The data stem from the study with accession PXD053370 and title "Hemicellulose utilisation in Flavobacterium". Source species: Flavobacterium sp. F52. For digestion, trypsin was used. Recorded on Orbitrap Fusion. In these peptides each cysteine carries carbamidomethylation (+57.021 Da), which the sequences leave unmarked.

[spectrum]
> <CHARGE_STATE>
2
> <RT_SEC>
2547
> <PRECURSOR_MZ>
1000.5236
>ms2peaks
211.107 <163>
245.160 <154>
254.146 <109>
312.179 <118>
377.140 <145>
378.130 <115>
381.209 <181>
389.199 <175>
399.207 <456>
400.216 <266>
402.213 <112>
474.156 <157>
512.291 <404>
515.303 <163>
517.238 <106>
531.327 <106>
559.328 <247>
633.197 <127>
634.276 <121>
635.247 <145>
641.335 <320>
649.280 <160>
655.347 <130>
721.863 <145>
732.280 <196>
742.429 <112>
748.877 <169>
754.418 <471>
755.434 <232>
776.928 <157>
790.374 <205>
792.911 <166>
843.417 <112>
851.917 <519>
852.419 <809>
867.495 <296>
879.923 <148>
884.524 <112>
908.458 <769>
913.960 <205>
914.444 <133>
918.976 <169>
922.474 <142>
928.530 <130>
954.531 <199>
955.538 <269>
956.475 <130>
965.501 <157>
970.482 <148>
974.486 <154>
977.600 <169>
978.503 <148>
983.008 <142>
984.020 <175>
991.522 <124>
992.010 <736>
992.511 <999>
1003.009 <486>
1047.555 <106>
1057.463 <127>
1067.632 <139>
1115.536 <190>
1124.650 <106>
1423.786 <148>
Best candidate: AILNFN[+0.9840]DSGLSILEISHR
Est. probability: 0.60
Other contenders: AILN[+0.9840]FNDSGLSILEISHR (0.35)
These differ only in where the modification sits.
Peaks accounted for, taking the likeliest candidate:
ion	m/z
y2	312.179
int. FN[+0.9840]D	378.130
y3	399.207
y4	512.291
a5	531.327
b5	559.328
y5	641.335
y12-NH3++	655.347
y6	754.418
y15-NH3++	843.417
y15++	851.917
y15++ M+1	852.419
y7	867.495
y16++	908.458
y8	954.531
parent-H2O++	991.522
parent-NH3++	992.010
parent-NH3++ M+1	992.511
y9	1067.632
b11-H2O	1115.536
y10	1124.650